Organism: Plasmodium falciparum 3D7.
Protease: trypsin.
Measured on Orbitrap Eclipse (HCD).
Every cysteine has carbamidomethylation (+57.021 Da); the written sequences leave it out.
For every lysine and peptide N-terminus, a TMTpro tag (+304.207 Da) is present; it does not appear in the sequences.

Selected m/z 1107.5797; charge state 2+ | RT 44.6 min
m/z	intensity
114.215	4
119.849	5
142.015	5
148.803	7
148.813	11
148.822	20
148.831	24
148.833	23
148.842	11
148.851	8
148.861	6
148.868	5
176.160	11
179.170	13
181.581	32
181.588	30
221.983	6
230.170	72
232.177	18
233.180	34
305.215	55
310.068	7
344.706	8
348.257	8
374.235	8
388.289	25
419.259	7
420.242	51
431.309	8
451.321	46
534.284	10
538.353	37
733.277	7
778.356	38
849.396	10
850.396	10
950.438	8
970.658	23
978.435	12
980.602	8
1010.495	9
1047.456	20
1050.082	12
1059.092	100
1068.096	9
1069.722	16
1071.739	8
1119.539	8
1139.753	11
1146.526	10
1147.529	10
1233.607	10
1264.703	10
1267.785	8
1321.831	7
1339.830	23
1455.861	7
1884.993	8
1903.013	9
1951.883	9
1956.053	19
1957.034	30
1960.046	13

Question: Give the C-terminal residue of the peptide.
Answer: K, that is, lysine.

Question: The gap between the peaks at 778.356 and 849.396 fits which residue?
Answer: Observed difference: 71.040. Matching residue: alanine (A). Residue mass: 71.037.

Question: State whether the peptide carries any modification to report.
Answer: Yes, the peptide has phosphorylation on S7.

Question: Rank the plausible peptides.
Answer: DNEDAES[Phospho]VKSK
Reliability: 99%
Other candidates: none found

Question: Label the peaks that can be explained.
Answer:
whole tag: 305.215
b1: 420.242
y1: 451.321
b2: 534.284
y2: 538.353
b4: 778.356
b5: 849.396
b5 isotope: 850.396
a6: 950.438
y3: 970.658
b6: 978.435
b7-H3PO4: 1047.456
y4: 1069.722
b8-H3PO4: 1146.526
b8-H3PO4 isotope: 1147.529
y6-H3PO4: 1267.785